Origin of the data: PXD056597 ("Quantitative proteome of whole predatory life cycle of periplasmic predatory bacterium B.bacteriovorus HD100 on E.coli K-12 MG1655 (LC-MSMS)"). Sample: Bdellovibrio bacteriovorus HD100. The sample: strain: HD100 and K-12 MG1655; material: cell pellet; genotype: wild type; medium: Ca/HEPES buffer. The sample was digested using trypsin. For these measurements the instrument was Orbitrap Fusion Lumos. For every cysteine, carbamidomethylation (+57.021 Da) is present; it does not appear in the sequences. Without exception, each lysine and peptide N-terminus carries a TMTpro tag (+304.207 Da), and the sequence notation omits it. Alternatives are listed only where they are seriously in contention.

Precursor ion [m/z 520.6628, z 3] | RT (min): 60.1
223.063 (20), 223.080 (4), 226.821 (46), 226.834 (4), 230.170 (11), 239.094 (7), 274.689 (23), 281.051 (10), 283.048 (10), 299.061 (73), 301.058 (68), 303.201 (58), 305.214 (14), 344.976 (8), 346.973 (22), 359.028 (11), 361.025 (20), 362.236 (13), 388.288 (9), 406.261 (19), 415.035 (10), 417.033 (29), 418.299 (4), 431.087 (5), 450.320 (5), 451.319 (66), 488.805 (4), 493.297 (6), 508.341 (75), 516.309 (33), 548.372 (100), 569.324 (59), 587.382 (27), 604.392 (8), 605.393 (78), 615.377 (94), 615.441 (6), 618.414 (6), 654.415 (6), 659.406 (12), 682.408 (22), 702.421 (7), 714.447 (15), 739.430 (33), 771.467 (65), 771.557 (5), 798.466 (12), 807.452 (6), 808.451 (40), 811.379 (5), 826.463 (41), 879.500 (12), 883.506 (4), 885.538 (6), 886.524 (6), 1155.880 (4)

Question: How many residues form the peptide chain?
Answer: 10 residues.

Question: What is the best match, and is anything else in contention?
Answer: GPGVVGLQPK, probability 99%

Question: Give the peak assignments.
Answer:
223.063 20 none
223.080 4 none
226.821 46 none
226.834 4 none
230.170 11 none
239.094 7 none
274.689 23 y2++
281.051 10 none
283.048 10 none
299.061 73 none
301.058 68 none
303.201 58 none
305.214 14 cleaved tag
344.976 8 none
346.973 22 none
359.028 11 none
361.025 20 none
362.236 13 b1+
388.288 9 none
406.261 19 none
415.035 10 none
417.033 29 none
418.299 4 none
431.087 5 none
450.320 5 none
451.319 66 y1+
488.805 4 none
493.297 6 none
508.341 75 none
516.309 33 b3+
548.372 100 y2+
569.324 59 none
587.382 27 a4+
604.392 8 none
605.393 78 none
615.377 94 b4+
615.441 6 none
618.414 6 none
654.415 6 none
659.406 12 y3-NH3+
682.408 22 none
702.421 7 none
714.447 15 b5+
739.430 33 none
771.467 65 b6+
771.557 5 none
798.466 12 none
807.452 6 none
808.451 40 none
811.379 5 none
826.463 41 none
879.500 12 none
883.506 4 none
885.538 6 none
886.524 6 none
1155.880 4 none

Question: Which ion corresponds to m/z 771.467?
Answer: The peak at m/z 771.467 is the ion b6+, which here means the first 6 residues (GPGVVG), charge 1+.

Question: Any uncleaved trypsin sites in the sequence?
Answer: No, none.

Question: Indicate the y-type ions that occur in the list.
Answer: y1 and y2.

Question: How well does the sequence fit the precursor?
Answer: The expected m/z is 520.6637, making the error -1.7 ppm.